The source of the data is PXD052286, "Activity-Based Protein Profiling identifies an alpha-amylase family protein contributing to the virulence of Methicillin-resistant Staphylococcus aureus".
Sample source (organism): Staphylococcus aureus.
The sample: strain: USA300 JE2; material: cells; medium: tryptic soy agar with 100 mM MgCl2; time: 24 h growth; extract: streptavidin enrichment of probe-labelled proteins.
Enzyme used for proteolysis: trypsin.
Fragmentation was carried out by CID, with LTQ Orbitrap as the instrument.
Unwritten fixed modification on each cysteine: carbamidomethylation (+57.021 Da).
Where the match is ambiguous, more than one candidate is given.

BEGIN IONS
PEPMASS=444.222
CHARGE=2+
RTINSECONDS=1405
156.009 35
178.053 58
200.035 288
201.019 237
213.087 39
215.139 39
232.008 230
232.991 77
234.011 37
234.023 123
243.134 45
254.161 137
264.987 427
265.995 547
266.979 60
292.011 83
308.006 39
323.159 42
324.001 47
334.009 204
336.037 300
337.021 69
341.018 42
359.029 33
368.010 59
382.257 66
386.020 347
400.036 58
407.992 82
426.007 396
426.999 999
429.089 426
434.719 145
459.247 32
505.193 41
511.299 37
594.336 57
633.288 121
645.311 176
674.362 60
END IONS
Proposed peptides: no confident match
Measured neutral mass: 886.429 Da